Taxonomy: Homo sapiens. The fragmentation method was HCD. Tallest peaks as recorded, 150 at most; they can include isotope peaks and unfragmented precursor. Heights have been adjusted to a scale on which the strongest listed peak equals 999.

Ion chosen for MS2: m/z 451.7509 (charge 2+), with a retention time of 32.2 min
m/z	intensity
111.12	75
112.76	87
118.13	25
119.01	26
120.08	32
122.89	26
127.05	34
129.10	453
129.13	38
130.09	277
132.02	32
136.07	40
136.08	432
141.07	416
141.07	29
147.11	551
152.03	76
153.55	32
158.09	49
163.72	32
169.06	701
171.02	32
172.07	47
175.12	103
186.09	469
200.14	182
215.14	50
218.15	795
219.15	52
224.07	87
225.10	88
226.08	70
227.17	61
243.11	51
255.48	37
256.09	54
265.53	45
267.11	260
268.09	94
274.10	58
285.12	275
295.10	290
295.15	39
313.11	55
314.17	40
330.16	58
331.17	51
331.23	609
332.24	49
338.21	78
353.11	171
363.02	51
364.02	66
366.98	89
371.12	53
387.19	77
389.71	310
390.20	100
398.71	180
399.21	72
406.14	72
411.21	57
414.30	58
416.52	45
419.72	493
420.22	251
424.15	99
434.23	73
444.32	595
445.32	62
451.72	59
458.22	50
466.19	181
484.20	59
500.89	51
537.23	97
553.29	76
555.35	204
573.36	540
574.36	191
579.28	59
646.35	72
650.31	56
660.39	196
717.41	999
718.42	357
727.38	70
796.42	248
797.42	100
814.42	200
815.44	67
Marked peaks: y1-H2O+ at 129.10 | y1-NH3+ at 130.09 | y1+ at 147.11 | a2+ at 158.09 | b2-NH3+ at 169.06 | internal NG at 172.07 | b2+ at 186.09 | y2-H2O+ at 200.14 | y2+ at 218.15 | y2+ isotope at 219.15 | b3-H2O+ at 225.10 | b3-NH3+ at 226.08 | internal IL at 227.17 | b3+ at 243.11 | internal GSE-H2O at 256.09 | internal GSE at 274.10 | b4-NH3+ at 313.11 | internal SEI at 330.16 | y3+ at 331.23 | y3+ isotope at 332.24 | internal GSEI at 387.19 | y4+ at 444.32 | y4+ isotope at 445.32 | y5-H2O+ at 555.35 | y5+ at 573.36 | y5+ isotope at 574.36 | y6+ at 660.39 | y7+ at 717.41 | y7+ isotope at 718.42 | y8-NH3+ at 814.42
Interpretation: ANGSEILAK
Match probability: 99%
Chemical formula: C38H67N11O14
Calculated monoisotopic mass: 901.4869 Da
Protein: Proenkephalin-A (PENK, P01210)
Protein's organism: Homo sapiens
Observed mass: 901.487 Da
Order not fixed by the main ion series: A1-N2